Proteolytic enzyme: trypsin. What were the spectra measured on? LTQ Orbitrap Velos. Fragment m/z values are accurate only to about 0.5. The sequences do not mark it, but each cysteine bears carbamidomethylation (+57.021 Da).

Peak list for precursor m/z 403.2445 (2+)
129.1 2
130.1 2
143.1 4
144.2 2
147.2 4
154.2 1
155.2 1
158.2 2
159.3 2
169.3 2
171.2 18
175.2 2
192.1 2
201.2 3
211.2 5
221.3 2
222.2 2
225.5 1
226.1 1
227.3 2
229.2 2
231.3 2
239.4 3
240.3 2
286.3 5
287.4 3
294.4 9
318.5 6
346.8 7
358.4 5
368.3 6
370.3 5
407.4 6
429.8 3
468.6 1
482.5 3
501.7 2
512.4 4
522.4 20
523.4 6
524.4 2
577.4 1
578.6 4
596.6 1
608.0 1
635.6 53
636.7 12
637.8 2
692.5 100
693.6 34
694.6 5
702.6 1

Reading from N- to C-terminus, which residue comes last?
K, that is, lysine.

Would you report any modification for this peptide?
Modifications to report: none.

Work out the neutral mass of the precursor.
Evaluating 2 × (m/z − 1.00728) gives 804.474 Da.

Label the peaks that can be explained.
m/z 147.2: y1 +K
m/z 294.4: y2 +F
m/z 407.4: y3 +L
m/z 522.4: y4 +D
m/z 635.6: y5 +I
m/z 318.5: y5++
m/z 692.5: y6 +G
m/z 171.2: b2 +IG
m/z 512.4: b5 +IDL
m/z 523.4: y4 13C
m/z 636.7: y5 13C
m/z 693.6: y6 13C

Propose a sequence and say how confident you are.
IGIDLFK (0.99)

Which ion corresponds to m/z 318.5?
Peak m/z 318.5 -> y5++: the last 5 residues (IDLFK), charge 2+.

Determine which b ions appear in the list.
b2 and b5.

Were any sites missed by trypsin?
Zero.

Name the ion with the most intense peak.
m/z 692.5, ion y6, the last 6 residues (GIDLFK), charge 1+.